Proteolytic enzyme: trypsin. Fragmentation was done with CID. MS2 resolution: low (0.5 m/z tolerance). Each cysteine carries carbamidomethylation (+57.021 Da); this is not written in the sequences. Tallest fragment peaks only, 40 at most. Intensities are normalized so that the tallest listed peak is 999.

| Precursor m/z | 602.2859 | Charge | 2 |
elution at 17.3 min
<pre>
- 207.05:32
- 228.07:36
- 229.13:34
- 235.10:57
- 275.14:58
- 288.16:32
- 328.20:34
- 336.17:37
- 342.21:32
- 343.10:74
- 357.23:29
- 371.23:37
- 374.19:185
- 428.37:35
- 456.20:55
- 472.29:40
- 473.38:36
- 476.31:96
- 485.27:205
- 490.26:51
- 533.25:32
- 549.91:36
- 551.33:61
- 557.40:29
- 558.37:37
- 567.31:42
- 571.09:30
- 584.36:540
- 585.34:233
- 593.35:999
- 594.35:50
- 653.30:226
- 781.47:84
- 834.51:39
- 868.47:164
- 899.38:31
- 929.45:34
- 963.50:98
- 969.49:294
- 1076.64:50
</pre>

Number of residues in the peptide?
Residues: 11.

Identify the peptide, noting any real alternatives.
1. YATSQYNAGTK - 99%

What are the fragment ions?
207.05 a2; 235.10 b2; 288.16 y3-NH3; 336.17 b3; 472.29 y5-H2O; 476.31 y9-H2O^2; 485.27 y9^2; 490.26 y5; 533.25 b5-H2O; 551.33 b5; 593.35 prec-H2O^2; 653.30 y6; 781.47 y7; 868.47 y8; 899.38 b8; 969.49 y9

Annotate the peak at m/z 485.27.
The ion y9^2 accounts for m/z 485.27: the last 9 residues (TSQYNAGTK), charge 2+.